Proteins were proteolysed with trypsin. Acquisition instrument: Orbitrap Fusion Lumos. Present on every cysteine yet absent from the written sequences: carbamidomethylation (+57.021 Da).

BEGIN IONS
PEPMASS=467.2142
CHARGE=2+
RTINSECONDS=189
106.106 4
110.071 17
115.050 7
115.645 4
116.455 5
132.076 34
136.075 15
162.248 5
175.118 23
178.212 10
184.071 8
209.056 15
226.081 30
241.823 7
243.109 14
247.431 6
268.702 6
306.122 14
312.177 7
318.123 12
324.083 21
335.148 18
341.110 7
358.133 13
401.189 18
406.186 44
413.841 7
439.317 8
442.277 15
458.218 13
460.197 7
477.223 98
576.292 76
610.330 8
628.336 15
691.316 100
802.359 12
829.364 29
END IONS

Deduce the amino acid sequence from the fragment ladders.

For precursor m/z 467.2142 and charge 2+: neutral mass 932.414 Da.

y series, C-terminal residue first, counted from water plus a proton (19.018):
y1 175.118: +156.100 = R
y2 335.148: +160.030 = C(+57.02)
y3 406.186: +71.038 = A
y4 477.223: +71.037 = A
y5 576.292: +99.069 = V
y6 691.316: +115.024 = D
Subtracting the last y ion from MH+: 242.11 = possibly N + Q (order not shown)

In the b series, reading runs from the N-terminus and begins at a proton (1.007):
b2 243.109: +242.102 = possibly N + Q (order not shown)
b3 358.133: +115.024 = D

What the steps support is {242.102}DVAACR; they leave the rest open.

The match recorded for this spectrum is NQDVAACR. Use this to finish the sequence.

The gap of 242.102 is NQ, calculated 242.102.
Its calculated mass is 932.413 Da, and the precursor gives 932.414.

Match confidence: confident, 99%
Ions assigned: 175.118 is y1 +R, 335.148 is y2 +C, 406.186 is y3 +A, 477.223 is y4 +A, 576.292 is y5 +V, 691.316 is y6 +D, 243.109 is b2 +NQ, 358.133 is b3 +D, 318.123 is y2-NH3, 460.197 is y4-NH3, 802.359 is y7-NH3, 401.189 is y7-H2O^2, 226.081 is b2-NH3, 341.110 is b3-NH3